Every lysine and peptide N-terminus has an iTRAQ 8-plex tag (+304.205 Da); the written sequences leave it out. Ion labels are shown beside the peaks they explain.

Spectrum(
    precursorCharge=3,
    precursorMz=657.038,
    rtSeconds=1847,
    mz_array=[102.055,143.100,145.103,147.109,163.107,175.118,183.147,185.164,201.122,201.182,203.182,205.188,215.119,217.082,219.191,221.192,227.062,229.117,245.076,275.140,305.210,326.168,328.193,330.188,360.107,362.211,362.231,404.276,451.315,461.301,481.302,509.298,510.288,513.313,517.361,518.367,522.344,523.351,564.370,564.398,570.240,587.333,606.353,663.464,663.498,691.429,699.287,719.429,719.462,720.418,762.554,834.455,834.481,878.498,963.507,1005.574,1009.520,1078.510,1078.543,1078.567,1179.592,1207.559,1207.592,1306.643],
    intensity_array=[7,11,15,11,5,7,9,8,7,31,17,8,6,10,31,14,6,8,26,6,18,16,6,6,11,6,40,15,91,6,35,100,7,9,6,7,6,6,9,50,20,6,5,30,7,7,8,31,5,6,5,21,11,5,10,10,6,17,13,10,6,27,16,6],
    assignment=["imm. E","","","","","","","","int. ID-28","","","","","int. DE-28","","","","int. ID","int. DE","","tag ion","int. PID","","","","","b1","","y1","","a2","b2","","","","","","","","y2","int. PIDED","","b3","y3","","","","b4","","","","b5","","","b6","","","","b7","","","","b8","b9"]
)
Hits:
- GFPIDEDEVVIK (prob. 99%)
Modified residues: only the fixed ones
Matched intensity: 57%
Cleavages seen: 11 of 11
Neutral mass: 1968.092 Da
Residues whose order the peaks leave open: none

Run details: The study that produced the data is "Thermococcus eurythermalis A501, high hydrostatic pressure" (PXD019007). The origin of the sample is Thermococcus eurythermalis. Experimental condition: strain: A501; material: cells; medium: Thermococcales rich medium; genome: CP008887-CP008888. The digestion used trypsin. Which instrument? TripleTOF 5600.